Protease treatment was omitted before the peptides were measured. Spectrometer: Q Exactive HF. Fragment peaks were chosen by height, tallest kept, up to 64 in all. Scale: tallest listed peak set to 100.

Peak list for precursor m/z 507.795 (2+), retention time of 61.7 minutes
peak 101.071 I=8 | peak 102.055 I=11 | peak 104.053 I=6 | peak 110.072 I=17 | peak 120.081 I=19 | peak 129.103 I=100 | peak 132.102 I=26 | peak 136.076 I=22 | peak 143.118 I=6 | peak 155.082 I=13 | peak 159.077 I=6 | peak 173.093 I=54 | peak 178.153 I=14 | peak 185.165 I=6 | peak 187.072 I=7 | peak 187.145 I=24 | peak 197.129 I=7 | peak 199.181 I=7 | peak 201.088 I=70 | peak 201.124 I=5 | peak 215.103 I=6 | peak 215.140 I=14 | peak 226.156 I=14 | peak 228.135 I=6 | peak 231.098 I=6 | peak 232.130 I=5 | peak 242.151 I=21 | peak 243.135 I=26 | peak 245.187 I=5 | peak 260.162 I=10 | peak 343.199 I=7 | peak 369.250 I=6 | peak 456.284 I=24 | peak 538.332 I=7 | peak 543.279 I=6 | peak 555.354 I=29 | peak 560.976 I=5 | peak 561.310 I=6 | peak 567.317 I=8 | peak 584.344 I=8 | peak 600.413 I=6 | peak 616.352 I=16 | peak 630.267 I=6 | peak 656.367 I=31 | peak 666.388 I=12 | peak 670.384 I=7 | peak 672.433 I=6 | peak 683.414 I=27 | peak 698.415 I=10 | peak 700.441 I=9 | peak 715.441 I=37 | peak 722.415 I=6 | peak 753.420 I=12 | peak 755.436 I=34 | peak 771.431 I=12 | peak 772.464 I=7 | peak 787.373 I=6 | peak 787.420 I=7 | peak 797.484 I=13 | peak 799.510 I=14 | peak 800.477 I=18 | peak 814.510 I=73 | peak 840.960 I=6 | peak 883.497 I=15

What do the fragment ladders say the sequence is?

The neutral mass is 1013.575 Da for the 2+ precursor at m/z 507.795.

y ions read from the C-terminal end; the starting point is water plus a proton (19.018):
y1 132.102: +113.084 = L/I
y2 260.162: +128.060 = Q
y? 600.413: +340.251 = a gap of unknown composition
y? 715.441: +115.028 = D
y? 814.510: +99.069 = V
MH+ minus the last y ion: 200.07 = tentatively A + E, or C + P, order unknown

The b series is read from the N-terminus and starts from a proton (1.007):
b2 201.088: +200.081 = tentatively A + E, or C + P, order unknown
b? 543.279: +342.191 = tentatively R + W, order unknown
b? 656.367: +113.088 = L/I
b? 755.436: +99.069 = V
b? 883.497: +128.061 = Q
From the end of the b ladder to the whole peptide (MH+, less water): 113.08 = L/I

Across the two ladders, b 543.279 to the complement of y 600.413: 128.10 = K

What the steps support is (200.081 Da)VDKLVQL; they leave the rest open. Read L as L or I.

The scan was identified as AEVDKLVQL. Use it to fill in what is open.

AE weighs 200.080, for the gap of 200.081.
Peptide mass: 1013.576 Da (calculated).

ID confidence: 0.99
Ion assignments:
814.510  y7
201.088  b2
173.093  a2
715.441  y6
755.436  b7
656.367  b6
243.135  y2-17
132.102  y1
456.284  VDKL internal
242.151  y2-18
883.497  b8
797.484  y7-17
102.055  immonium E
260.162  y2
698.415  y6-17
101.071  immonium Q
343.199  VDK internal
600.413  y5
543.279  b5